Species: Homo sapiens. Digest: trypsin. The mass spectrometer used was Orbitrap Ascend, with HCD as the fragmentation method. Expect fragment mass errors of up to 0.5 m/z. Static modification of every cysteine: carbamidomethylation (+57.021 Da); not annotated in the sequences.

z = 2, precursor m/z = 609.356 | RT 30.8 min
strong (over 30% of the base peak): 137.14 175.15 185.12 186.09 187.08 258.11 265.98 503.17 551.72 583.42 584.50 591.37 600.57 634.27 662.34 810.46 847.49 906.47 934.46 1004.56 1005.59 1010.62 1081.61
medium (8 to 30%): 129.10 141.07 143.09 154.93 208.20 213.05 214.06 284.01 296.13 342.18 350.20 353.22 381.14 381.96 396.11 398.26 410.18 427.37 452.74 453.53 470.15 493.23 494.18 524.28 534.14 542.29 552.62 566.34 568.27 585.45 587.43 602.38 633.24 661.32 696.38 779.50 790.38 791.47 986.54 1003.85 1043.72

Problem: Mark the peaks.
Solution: y1-H2O at 137.14, b2 at 208.20, y4 at 470.15, y5-NH3 at 566.34, y5 at 583.42, precursor-H2O 2+ at 600.57, y6 at 696.38, y7 at 810.46, b9 at 934.46, y9 at 1010.62, y10 at 1081.61

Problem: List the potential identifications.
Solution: K(+8.01)ATVNLLGEEK(+8.01) [confident, 99%]

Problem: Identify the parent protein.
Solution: Receptor expression-enhancing protein 5 (REEP5, Q00765), residues 176 to 186.

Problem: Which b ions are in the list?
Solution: b2 and b9.

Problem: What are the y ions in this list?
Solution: y4, y5, y6, y7, y9 and y10.